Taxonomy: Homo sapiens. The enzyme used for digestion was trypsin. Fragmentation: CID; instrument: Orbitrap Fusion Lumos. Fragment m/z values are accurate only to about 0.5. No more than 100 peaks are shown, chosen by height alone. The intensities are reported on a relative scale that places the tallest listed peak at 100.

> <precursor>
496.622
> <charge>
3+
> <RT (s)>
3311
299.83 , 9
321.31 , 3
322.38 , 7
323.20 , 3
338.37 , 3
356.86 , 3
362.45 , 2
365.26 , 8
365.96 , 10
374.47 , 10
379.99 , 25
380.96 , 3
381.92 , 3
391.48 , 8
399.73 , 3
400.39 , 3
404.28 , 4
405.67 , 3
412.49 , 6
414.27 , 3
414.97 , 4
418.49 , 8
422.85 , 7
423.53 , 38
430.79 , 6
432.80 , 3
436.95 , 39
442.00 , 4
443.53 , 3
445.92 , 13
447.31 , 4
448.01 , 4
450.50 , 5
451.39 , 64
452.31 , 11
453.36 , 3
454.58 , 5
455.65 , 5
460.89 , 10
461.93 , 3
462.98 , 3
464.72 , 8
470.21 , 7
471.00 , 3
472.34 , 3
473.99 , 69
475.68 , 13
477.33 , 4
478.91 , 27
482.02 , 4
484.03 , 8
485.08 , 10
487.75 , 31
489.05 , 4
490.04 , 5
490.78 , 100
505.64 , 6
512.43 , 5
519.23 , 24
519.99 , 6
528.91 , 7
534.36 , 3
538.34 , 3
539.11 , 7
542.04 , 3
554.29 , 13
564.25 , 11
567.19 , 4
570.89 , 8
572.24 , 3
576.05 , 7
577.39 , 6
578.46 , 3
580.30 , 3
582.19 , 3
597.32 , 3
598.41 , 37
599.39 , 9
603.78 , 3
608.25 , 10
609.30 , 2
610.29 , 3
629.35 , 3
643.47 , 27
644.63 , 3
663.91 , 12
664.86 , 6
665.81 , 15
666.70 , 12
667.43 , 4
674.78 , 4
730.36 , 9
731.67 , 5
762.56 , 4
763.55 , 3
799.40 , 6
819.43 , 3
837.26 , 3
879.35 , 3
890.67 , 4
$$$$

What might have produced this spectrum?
{"[TMTpro]-AAPVSC[Carbamidomethyl]FK[TMTpro]": "near certain"}

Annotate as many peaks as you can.
| m/z | ion |
|---|---|
| 451.39 | y1 |
| 598.41 | y2 |
| 299.83 | y2++ |
| 379.99 | y3++ |
| 423.53 | y4++ |
| 447.31 | b2 |
| 643.47 | b4 |
| 730.36 | b5 |
| 365.96 | b5++ |
| 445.92 | b6++ |
| 519.23 | b7++ |
| 436.95 | b6-H2O++ |
| 490.78 | prec-H2O+++ |
| 452.31 | y1 iso1 |
| 599.39 | y2 iso1 |
| 644.63 | b4 iso1 |